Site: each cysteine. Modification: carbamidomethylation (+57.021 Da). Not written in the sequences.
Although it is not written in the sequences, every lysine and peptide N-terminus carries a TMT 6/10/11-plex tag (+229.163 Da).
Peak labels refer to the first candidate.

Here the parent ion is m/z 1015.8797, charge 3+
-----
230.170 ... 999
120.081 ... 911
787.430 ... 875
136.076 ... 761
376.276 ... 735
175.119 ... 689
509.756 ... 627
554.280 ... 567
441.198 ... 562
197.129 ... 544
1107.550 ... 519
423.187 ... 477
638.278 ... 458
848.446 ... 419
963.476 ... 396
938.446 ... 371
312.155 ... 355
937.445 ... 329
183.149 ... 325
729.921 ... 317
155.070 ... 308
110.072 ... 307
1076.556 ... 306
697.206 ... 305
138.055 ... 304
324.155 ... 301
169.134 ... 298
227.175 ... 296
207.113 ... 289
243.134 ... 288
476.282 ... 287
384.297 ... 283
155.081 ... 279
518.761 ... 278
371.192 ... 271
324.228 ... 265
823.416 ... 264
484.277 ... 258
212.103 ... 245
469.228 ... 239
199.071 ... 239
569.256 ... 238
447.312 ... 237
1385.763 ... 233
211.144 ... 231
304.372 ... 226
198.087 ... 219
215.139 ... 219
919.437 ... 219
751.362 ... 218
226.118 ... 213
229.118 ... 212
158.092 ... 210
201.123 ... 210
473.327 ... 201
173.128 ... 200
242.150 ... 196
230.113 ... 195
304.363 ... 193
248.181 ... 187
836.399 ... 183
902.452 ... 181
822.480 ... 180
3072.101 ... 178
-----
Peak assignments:
175.119: y1
476.282: y4
787.430: y7
902.452: y8
836.399: b5
937.445: b6
1107.550: b8
158.092: y1-NH3
848.446: y16-NH3++
919.437: b6-H2O
312.155: internal VDP
120.081: immonium F
230.170: cleaved tag
938.446: b6 isotope
Call: FESQDTVALLEAILDGIVDPVDSTLR, probability 90%
Modified residues: only the fixed ones; Molecular formula: C132[13C]4H222N31[15N]O46; Theoretical neutral mass: 3044.6121 Da; Backbone bonds with an ion: 7 of 25; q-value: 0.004; Protein: DNA-dependent protein kinase catalytic subunit (PRKDC, P78527); Organism: Homo sapiens; Neutral mass: 3044.617 Da

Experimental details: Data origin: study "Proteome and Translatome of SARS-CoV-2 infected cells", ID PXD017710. Source species: Homo sapiens. Sample conditions: run type: fraction series; material: cells; fraction: 6. Proteins were digested with trypsin. Fragmentation by HCD; spectra measured on Q Exactive HF.